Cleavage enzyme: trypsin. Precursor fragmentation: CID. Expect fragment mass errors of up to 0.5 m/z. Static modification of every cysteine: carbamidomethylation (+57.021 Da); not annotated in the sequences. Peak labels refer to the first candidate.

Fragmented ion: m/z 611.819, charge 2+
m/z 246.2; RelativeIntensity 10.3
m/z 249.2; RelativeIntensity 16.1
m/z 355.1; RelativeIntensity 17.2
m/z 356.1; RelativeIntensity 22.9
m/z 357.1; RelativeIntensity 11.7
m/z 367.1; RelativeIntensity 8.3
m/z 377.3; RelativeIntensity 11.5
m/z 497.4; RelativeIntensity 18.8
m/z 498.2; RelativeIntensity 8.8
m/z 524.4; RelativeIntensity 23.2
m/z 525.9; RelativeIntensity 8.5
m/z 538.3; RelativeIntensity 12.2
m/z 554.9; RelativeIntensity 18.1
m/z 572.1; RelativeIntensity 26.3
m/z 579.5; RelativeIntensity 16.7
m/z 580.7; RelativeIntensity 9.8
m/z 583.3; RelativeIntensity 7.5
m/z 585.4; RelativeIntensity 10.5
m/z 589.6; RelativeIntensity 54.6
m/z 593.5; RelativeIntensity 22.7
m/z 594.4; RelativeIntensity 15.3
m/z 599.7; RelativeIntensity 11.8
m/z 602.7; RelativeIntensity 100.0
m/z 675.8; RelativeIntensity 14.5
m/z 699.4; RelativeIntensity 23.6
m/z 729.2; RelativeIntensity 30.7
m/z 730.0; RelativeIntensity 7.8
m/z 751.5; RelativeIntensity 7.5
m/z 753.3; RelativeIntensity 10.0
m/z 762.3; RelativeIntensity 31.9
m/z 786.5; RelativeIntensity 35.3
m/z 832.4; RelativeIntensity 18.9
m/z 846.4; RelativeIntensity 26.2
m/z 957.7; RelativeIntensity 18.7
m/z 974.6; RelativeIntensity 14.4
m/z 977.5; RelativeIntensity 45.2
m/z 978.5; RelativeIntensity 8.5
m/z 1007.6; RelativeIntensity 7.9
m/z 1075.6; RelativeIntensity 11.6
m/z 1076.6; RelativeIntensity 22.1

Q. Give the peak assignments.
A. 249.2 is y2, 377.3 is y3, 524.4 is y4, 538.3 is b10++, 583.3 is b6-NH3, 602.7 is prec-H2O++, 699.4 is b7, 751.5 is y6, 846.4 is b8, 974.6 is b9, 1075.6 is b10

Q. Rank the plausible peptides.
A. AVEATQVFKTE
How sure: 0.99

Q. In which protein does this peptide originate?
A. Glycerol kinase (glpK, A6QGJ8), residues 488 to 498.

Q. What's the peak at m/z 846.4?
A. mz=846.4; ion=b8; description=the first 8 residues (AVEATQVF), charge 1+